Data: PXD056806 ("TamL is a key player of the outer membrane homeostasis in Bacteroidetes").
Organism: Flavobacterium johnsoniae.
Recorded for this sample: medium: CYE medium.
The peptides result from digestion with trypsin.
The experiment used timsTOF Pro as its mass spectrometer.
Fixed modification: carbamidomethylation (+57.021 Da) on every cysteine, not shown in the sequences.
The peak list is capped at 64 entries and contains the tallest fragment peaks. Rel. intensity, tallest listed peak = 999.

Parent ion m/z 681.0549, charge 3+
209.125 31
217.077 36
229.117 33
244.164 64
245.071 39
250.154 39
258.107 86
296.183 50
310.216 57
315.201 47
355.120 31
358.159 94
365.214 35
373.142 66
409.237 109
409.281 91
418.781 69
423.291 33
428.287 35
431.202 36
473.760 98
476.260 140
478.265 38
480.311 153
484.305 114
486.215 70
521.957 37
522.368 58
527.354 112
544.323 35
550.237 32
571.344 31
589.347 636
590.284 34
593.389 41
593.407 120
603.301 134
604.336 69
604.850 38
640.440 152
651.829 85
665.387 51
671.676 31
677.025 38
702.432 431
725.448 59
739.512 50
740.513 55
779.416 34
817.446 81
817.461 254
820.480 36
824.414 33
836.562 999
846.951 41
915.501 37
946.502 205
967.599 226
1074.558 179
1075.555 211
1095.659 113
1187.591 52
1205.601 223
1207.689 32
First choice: HGPIALIDEQMPVIVIAPK (99%)
Mods: none
Molecular formula: C94H157N23O25S
Calculated mass: 2040.1442 Da
Mass error: -0.6 ppm
Share of listed intensity explained: 80%
Cleavages seen: 13 of 18
Protein: Glutamine--fructose-6-phosphate aminotransferase [isomerizing] (glmS, A0A1M5R4V5)
Residues: 512-530
Protein's organism: Flavobacterium johnsoniae
Neutral mass: 2040.143 Da
Annotation:
209.125 31 ?
217.077 36 ?
229.117 33 internal ID
244.164 64 y2
245.071 39 ?
250.154 39 ?
258.107 86 internal EQ
296.183 50 ?
310.216 57 internal PVI
315.201 47 y3
355.120 31 ?
358.159 94 internal IDE
365.214 35 ?
373.142 66 ?
409.237 109 b8++
409.281 91 internal PVIV
418.781 69 y8++
423.291 33 ?
428.287 35 y4
431.202 36 ?
473.760 98 b9++
476.260 140 b5
478.265 38 ?
480.311 153 ?
484.305 114 y9++
486.215 70 ?
521.957 37 ?
522.368 58 internal PVIVI
527.354 112 y5
544.323 35 ?
550.237 32 ?
571.344 31 b6-H2O
589.347 636 b6
590.284 34 ?
593.389 41 ?
593.407 120 internal PVIVIA
603.301 134 b11++
604.336 69 y11-NH3++
604.850 38 ?
640.440 152 y6
651.829 85 b12++
665.387 51 ?
671.676 31 ?
677.025 38 ?
702.432 431 b7
725.448 59 ?
739.512 50 y7
740.513 55 ?
779.416 34 ?
817.446 81 ?
817.461 254 b8
820.480 36 ?
824.414 33 ?
836.562 999 y8
846.951 41 ?
915.501 37 ?
946.502 205 b9
967.599 226 y9
1074.558 179 b10
1075.555 211 b10 isotope
1095.659 113 y10
1187.591 52 b11-H2O
1205.601 223 b11
1207.689 32 y11-NH3